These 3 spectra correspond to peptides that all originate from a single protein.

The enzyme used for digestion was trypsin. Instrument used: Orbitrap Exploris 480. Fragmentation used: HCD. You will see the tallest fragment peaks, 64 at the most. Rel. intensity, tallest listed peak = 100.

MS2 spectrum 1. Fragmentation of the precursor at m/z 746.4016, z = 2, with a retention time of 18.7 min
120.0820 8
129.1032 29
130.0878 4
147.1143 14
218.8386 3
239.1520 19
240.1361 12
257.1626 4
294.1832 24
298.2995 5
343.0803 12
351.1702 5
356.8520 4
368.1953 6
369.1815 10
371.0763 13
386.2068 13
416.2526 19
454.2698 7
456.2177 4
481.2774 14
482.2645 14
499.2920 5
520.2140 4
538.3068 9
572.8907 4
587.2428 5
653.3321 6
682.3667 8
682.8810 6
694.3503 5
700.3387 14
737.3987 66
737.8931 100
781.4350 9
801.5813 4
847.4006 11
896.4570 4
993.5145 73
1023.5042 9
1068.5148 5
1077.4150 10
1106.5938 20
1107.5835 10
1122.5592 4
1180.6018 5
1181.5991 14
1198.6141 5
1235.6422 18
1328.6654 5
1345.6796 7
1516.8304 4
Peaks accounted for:
120.08	immonium F
129.10	y1-H2O
130.09	y1-NH3
147.11	y1
239.15	b2-H2O
240.14	b2-NH3
257.16	b2
294.18	y2
368.20	b3-H2O
369.18	b3-NH3
386.21	b3
454.27	internal LPDK
481.28	b4-H2O
482.26	b4-NH3
499.29	b4
538.31	y4
653.33	y5
682.37	y11^2
694.35	b6-NH3
700.34	internal PDKDMI
737.40	parent-H2O^2
737.89	parent-NH3^2
781.44	y6
896.46	y7
993.51	y8
1068.51	b9-NH3
1106.59	y9
1180.60	b10-H2O
1181.60	b10-NH3
1198.61	b10
1235.64	y10
1328.67	b11-NH3
1345.68	b11
Proposed sequence: QKELPDKDMIFK
How sure: 99%

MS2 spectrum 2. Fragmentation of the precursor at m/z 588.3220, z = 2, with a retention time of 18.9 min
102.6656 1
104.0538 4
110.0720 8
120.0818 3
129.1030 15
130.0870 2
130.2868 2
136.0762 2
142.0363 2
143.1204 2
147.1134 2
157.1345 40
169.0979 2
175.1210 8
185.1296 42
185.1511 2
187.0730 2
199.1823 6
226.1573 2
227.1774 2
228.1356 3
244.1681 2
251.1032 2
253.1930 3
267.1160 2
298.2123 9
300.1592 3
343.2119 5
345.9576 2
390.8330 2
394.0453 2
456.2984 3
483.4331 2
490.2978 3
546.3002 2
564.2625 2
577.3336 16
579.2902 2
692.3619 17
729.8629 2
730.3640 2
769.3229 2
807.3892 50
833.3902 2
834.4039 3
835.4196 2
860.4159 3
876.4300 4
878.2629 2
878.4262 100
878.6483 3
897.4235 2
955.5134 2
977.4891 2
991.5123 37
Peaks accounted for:
157.13	a2
175.12	y1
185.13	b2
187.07	internal AD
199.18	internal LI-CO
227.18	internal LI
298.21	b3
300.16	internal IAD
490.30	y4
577.33	y5
692.36	y6
807.39	y7
860.42	y8-H2O
878.43	y8
991.51	y9
Proposed sequence: ALIADDSTTIR
How sure: 99%

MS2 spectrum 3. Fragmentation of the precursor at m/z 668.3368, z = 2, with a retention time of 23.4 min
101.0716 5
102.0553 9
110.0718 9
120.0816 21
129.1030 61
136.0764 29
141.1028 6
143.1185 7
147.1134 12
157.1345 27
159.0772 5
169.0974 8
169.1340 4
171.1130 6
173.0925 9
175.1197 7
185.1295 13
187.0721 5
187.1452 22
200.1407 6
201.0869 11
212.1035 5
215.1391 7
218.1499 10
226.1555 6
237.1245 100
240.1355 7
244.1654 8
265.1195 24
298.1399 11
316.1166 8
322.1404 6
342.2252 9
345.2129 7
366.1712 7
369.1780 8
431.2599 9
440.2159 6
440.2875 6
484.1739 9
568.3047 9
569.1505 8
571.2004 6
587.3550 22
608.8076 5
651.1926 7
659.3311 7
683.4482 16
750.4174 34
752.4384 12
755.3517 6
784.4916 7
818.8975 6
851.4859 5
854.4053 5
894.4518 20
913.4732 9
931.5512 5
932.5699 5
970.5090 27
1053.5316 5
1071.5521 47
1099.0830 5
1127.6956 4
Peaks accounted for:
129.10	y1-H2O
136.08	immonium Y
143.12	internal VA-CO
147.11	y1
159.08	internal TG
171.11	internal VA
200.14	y2-H2O
218.15	y2
237.12	a2
265.12	b2
322.14	internal YTG
366.17	b3
431.26	y4
587.36	y6
608.81	y11-H2O^2
659.33	parent-H2O^2
750.42	y7
913.47	y8
970.51	y9
1053.53	y10-H2O
1071.55	y10
Proposed sequence: TYTGYYGVNVAK
How sure: 99%

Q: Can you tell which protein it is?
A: Chemotaxis protein CheV (C3Y92_12830, A0A4V0YQZ9, Solidesulfovibrio carbinolicus).

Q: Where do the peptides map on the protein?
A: TYTGYYGVNVAK (31-42), QKELPDKDMIFK (179-190), ALIADDSTTIR (191-201).

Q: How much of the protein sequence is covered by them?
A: Coverage by residue: 35 of 326 (11%).